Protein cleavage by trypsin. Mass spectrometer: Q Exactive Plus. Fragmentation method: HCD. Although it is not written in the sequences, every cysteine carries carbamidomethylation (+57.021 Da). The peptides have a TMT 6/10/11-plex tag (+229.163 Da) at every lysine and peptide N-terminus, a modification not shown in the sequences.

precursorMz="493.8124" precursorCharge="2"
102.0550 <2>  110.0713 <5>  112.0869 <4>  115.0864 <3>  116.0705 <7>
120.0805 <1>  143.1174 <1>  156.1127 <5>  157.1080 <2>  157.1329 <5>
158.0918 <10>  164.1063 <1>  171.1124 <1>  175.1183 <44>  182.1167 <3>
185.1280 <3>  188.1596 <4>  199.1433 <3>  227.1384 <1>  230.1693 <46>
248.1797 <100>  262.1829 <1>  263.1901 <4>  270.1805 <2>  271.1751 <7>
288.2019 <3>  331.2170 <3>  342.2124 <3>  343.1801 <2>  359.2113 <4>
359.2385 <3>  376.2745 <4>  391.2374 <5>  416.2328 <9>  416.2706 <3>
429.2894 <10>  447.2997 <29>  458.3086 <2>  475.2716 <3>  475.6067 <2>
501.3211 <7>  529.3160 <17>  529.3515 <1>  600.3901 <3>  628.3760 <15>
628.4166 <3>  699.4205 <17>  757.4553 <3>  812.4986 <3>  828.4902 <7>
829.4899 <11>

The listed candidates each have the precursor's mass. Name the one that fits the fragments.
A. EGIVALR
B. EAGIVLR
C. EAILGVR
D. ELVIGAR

Best fit: A
In terms of matched b and y ions, the counts are 10 for A, 6 for B, 4 for C and 4 for D.

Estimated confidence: 0.99
Fragment assignments:
175.1183  y(1)
288.2019  y(2)
359.2385  y(3)
458.3086  y(4)
628.4166  y(6)
359.2113  b(1)
416.2328  b(2)
529.3160  b(3)
699.4205  b(5)
812.4986  b(6)
157.1080  y(1)-H2O
158.0918  y(1)-NH3
271.1751  y(2)-NH3
342.2124  y(3)-NH3
331.2170  a(1)
501.3211  a(3)
270.1805  int(GIV)
102.0550  E immonium
112.0869  R-NH3 immonium
230.1693  intact tag